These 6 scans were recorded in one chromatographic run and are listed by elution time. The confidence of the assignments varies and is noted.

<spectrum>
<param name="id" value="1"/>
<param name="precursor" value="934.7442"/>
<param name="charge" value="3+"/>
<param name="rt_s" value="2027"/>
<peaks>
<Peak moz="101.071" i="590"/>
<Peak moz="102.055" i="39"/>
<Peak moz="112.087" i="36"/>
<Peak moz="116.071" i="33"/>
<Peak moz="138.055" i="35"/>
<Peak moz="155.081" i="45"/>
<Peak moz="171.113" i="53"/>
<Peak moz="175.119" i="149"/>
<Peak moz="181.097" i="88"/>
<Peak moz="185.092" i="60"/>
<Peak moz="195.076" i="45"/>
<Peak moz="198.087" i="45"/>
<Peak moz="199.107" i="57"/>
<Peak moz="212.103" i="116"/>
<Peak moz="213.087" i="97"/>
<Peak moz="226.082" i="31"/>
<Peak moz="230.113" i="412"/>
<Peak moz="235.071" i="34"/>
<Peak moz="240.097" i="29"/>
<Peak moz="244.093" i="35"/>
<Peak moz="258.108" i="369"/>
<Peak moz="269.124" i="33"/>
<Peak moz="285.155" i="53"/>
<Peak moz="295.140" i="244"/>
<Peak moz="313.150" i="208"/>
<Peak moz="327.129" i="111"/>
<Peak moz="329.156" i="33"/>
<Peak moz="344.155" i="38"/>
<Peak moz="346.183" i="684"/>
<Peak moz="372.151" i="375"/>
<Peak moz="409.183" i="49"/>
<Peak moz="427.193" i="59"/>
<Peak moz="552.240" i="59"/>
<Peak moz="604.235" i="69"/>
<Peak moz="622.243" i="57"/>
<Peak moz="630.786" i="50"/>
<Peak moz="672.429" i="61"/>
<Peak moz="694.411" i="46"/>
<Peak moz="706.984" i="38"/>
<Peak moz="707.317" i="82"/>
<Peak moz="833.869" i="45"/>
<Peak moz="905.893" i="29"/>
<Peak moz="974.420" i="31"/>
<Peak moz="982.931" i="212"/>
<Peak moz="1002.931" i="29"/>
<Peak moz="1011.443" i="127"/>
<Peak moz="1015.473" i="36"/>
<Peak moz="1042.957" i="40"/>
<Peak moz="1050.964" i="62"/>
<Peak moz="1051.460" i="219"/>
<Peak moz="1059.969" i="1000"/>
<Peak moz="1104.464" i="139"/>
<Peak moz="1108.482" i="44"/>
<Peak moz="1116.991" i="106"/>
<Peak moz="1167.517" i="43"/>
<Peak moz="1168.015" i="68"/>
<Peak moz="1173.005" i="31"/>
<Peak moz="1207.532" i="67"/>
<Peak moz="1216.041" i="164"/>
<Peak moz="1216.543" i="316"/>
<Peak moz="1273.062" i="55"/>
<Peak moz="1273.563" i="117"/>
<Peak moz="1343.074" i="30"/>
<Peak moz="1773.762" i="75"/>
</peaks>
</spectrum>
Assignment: (cam)-AENPTNPGPGGSGYWRPGNSGSGSDGNR
Confidence: 0.30
Close rivals: AE(cam)NPTNPGPGGSGYWRPGNSGSGSDGNR - 0.10
These differ only in where the modification sits.
Ions assigned (best match):
101.071  a1
102.055  imm(E)
112.087  imm(R-NH3)
155.081  internal-PG
171.113  internal-PT-CO
175.119  y1
181.097  internal-PT-H2O
199.107  internal-PT
212.103  internal-NP
226.082  internal-EN-H2O
230.113  a2
240.097  b2-H2O
244.093  internal-EN
258.108  b2
269.124  internal-NPG
295.140  internal-NPT-H2O
313.150  internal-NPT
329.156  y3-NH3
344.155  a3
346.183  y3
372.151  b3
427.193  internal-NPTN
552.240  b5-H2O
630.786  y13^2
833.869  y16^2
905.893  y18^2
982.931  y20^2
1002.931  y21-NH3^2
1011.443  y21^2
1050.964  y22-H2O^2
1051.460  y22-NH3^2
1059.969  y22^2
1104.464  y12
1108.482  y23-NH3^2
1116.991  y23^2
1167.517  y24^2
1168.015  y24^2 iso1
1207.532  y25-NH3^2
1216.041  y25^2
1216.543  y25^2 iso1
1273.062  y26^2
1273.563  y26^2 iso1

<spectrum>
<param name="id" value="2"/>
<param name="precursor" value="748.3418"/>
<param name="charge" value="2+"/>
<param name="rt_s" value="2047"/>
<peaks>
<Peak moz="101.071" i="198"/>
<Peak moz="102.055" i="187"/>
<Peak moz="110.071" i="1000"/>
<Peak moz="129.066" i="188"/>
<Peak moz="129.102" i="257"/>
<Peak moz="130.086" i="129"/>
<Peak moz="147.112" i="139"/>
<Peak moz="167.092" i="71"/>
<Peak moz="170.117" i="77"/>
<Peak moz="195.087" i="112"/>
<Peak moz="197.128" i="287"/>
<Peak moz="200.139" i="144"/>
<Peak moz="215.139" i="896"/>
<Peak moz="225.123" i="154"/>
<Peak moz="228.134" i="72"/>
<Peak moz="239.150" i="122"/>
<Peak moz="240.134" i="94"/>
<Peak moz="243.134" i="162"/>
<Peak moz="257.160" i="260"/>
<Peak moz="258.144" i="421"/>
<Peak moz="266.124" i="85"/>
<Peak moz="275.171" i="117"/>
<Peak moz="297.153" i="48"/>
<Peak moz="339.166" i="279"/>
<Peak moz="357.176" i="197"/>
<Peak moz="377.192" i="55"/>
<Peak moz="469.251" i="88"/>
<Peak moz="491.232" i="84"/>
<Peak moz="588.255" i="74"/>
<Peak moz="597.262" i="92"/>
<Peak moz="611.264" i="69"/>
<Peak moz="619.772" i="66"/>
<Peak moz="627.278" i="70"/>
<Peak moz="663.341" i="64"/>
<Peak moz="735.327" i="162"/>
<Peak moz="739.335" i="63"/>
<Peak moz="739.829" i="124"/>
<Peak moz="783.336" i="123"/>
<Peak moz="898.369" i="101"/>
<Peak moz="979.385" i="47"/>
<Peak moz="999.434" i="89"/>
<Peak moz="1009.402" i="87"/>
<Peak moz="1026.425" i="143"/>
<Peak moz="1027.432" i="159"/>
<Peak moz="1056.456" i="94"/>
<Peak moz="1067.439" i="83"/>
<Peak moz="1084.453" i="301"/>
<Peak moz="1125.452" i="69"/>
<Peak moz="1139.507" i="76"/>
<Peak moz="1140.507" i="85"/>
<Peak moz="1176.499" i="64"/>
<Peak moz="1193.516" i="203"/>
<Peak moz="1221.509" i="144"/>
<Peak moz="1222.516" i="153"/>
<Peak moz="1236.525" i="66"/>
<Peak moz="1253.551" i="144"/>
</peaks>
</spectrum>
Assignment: EINLQDYEGHQK plus a sodium ion in place of a proton (+21.982 Da), site not determined
Confidence: 0.90
Ions assigned:
101.071  imm(Q)
102.055  a1
110.071  imm(H)
129.102  y1-H2O
130.086  y1-NH3
147.112  y1
167.092  internal-GH-CO
195.087  internal-GH
200.139  internal-IN-CO
215.139  a2
225.123  b2-H2O
228.134  internal-IN
243.134  b2
257.160  y2-H2O
258.144  y2-NH3
266.124  internal-HQ
275.171  y2
339.166  b3-H2O
357.176  b3
469.251  y4
611.264  b10^2
627.278  y10^2
739.335  precursor-H2O^2
739.829  precursor-NH3^2
783.336  y6
898.369  y7
999.434  a8
1009.402  y8-NH3
1026.425  y8
1027.432  b8
1056.456  a9
1084.453  b9
1139.507  y9
1140.507  y9 iso1
1193.516  a10
1221.509  b10
1222.516  b10 iso1
1236.525  y10-NH3
1253.551  y10

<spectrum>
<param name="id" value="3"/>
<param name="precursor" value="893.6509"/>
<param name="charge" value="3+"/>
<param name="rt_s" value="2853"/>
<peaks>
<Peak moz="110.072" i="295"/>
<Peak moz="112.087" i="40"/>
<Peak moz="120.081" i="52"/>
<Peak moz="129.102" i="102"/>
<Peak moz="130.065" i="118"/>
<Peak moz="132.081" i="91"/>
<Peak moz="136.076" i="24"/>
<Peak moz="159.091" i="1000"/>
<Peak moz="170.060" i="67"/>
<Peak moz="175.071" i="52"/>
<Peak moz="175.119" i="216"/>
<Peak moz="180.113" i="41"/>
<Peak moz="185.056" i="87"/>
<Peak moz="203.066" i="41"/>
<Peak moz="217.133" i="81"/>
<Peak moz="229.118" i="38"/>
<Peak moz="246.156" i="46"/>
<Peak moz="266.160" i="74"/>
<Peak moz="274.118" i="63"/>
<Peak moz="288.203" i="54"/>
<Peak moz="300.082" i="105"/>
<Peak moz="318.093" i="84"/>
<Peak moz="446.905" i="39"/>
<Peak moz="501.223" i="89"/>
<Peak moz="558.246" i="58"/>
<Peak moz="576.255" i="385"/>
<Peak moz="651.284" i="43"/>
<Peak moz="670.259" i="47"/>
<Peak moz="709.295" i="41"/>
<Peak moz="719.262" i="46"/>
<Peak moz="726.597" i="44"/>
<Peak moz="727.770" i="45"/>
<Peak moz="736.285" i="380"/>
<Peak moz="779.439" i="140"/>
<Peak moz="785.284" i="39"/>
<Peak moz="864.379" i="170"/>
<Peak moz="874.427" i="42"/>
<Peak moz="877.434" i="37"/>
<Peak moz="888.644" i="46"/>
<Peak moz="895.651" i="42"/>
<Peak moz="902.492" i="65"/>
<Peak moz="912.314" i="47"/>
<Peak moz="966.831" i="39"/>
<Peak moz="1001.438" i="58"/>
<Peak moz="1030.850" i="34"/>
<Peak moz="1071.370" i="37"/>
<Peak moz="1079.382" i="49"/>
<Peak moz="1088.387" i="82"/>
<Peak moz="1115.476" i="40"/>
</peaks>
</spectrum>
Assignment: DSDWPFC(cam)SDDDWNHKC(cam)PSGC(cam)R with a calcium ion in place of two protons (+37.947 Da); the site is not settled
Confidence: 0.90
Source protein: Fibrinogen alpha chain (Fga, E9PV24)
Ions assigned:
110.072  imm(H)
112.087  imm(R-NH3)
120.081  imm(F)
159.091  imm(W)
175.071  a2
175.119  y1
185.056  b2-H2O
203.066  b2
266.160  internal-HK
300.082  b3-H2O
318.093  b3
501.223  y8^2
558.246  y9^2
576.255  y5
651.284  y10^2
719.262  y6-NH3
727.770  y11^2
736.285  y6
785.284  y12^2
864.379  y7
1001.438  y8
1030.850  y16-H2O^2
1079.382  y17-H2O^2
1088.387  y17^2
1115.476  y9

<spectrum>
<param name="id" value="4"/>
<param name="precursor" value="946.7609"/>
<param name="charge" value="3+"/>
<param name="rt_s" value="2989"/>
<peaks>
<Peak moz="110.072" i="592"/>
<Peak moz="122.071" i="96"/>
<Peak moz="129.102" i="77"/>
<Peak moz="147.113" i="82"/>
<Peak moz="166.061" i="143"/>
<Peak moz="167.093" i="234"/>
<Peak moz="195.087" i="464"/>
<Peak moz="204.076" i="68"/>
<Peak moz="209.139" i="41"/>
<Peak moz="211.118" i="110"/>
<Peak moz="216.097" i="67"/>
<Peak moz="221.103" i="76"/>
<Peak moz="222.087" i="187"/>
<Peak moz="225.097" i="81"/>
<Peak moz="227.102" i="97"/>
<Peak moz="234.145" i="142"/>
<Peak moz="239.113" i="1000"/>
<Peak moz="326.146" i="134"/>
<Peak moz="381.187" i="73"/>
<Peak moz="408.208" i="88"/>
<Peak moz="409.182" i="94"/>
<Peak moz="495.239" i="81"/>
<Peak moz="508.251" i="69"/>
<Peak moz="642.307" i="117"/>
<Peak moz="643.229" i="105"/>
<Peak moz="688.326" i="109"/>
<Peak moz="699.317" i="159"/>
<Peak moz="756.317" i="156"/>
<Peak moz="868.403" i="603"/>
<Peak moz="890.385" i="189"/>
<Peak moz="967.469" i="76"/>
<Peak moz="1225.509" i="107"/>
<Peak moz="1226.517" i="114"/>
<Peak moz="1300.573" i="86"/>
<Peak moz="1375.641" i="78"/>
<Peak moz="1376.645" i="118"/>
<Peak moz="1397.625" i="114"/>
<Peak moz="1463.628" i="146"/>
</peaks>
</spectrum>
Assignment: unknown

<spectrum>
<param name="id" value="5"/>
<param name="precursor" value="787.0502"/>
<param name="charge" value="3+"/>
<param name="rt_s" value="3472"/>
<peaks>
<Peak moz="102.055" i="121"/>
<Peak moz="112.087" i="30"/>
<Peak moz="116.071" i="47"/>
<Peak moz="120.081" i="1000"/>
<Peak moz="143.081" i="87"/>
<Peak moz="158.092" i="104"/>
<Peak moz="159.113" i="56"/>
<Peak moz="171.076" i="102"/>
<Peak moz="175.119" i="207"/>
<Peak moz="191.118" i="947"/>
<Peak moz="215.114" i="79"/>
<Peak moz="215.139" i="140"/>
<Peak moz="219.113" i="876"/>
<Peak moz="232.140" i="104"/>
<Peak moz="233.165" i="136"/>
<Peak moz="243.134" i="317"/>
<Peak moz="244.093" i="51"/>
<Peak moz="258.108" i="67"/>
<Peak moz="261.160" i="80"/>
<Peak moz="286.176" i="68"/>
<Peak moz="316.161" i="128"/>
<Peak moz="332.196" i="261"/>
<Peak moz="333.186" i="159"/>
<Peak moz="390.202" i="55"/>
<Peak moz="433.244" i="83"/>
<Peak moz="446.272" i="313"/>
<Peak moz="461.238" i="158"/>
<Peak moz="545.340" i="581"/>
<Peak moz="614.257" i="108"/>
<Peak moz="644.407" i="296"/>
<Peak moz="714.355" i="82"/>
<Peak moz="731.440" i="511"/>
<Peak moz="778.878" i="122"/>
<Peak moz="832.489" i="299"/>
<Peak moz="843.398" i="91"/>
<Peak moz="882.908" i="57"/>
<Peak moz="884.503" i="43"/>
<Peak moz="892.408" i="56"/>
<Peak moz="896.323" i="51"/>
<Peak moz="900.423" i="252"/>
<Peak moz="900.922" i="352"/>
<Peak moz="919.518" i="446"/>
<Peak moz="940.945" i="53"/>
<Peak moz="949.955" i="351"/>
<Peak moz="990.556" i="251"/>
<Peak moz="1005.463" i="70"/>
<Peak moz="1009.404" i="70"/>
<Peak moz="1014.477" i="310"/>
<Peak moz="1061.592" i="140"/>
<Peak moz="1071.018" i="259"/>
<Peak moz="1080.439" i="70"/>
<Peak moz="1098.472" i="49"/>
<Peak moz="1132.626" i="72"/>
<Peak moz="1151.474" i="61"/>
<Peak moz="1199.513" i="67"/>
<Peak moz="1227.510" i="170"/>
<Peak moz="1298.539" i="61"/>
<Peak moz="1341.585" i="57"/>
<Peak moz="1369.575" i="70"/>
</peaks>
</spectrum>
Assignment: AFLEVNEEGSEAAASTSVVITGR and a sodium ion in place of a proton (+21.982 Da), position not fixed by the fragments
Confidence: 0.90
Source protein: Antithrombin-III (Serpinc1, P32261)
Ions assigned:
102.055  imm(E)
112.087  imm(R-NH3)
120.081  imm(F)
143.081  internal-AA
158.092  y1-NH3
175.119  y1
191.118  a2
215.114  y2-NH3
215.139  internal-IT
219.113  b2
232.140  y2
233.165  internal-FL-CO
243.134  internal-LE
244.093  internal-NE
261.160  internal-FL
286.176  internal-SVV
316.161  y3-NH3
332.196  b3
333.186  y3
390.202  internal-FLE
433.244  a4
446.272  y4
461.238  b4
545.340  y5
644.407  y6
714.355  y15^2
731.440  y7
778.878  y16^2
832.489  y8
843.398  y17^2
900.423  y18^2
900.922  y18^2 iso1
919.518  y9
940.945  y19-H2O^2
949.955  y19^2
990.556  y10
1005.463  y20-H2O^2
1014.477  y20^2
1061.592  y11
1071.018  y21^2
1132.626  y12
1199.513  a11
1227.510  b11
1298.539  b12
1341.585  a13
1369.575  b13

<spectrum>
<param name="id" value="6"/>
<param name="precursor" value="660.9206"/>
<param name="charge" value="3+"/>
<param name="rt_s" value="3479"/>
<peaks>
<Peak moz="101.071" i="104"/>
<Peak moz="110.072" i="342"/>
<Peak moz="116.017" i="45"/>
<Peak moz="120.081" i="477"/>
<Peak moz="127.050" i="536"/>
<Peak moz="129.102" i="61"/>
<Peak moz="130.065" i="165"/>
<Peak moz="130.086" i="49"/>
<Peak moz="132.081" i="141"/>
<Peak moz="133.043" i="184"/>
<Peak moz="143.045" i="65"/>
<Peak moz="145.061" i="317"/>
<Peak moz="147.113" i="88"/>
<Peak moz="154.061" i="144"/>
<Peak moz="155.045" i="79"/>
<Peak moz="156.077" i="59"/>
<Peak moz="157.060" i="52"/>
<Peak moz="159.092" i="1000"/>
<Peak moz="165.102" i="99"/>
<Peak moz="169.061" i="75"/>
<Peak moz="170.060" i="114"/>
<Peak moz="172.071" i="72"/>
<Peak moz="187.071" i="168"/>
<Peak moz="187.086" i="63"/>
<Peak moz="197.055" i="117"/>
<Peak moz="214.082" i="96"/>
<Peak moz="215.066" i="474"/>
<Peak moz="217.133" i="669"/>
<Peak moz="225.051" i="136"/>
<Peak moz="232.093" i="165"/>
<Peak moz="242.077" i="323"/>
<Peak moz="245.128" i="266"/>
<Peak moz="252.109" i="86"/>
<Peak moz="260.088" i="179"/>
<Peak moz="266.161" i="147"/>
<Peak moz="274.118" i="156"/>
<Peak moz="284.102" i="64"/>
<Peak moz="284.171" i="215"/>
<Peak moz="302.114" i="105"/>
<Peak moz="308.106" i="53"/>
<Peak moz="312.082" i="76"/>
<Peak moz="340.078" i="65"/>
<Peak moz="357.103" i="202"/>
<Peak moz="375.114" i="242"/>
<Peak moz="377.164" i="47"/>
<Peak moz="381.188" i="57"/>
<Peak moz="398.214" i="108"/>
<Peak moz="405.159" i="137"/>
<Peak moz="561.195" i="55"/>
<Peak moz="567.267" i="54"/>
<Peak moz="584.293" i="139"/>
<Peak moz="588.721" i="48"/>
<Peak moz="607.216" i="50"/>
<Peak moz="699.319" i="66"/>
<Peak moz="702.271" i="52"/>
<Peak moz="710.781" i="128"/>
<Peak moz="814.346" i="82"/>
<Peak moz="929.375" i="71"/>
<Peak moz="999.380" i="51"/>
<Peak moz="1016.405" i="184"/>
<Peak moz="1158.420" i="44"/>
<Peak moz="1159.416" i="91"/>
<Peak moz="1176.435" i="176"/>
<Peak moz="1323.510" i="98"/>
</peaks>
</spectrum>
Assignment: (cam)-DSDWPFC(cam)SDDDWNHK
Confidence: 0.70
Ions assigned:
110.072  imm(H)
120.081  imm(F)
129.102  y1-H2O
130.086  y1-NH3
133.043  imm(C(cam))
145.061  a1
147.113  y1
159.092  imm(W)
217.133  internal-PF-CO
232.093  a2
242.077  b2-H2O
245.128  internal-PF
252.109  internal-NH
260.088  b2
266.161  y2-H2O
274.118  internal-DW-CO
284.171  y2
302.114  internal-DW
308.106  internal-FC(cam)
357.103  b3-H2O
375.114  b3
381.188  y3-NH3
398.214  y3
405.159  internal-PFC(cam)
561.195  b4
567.267  y4-NH3
584.293  y4
588.721  y9^2
607.216  internal-PFC(cam)SD
699.319  y5
702.271  y11-NH3^2
710.781  y11^2
814.346  y6
929.375  y7
999.380  y8-NH3
1016.405  y8
1158.420  y9-H2O
1159.416  y9-NH3
1176.435  y9
1323.510  y10

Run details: Biological source: Mus musculus. Citrated plasma diluted, heparin affinity chromatography, 2 M NaCl eluate adsorbed on StrataClean beads, on-bead trypsin digestion, yeast enolase spike; nanoLC C18 2 h gradient, Q Exactive top10 data-dependent acquisition, Top3 label-free quantification. The sample: strain: CD1; material: plasma; extract: heparin-bound fraction; health: normal pancreas. Digestion: trypsin. The data come from Q Exactive.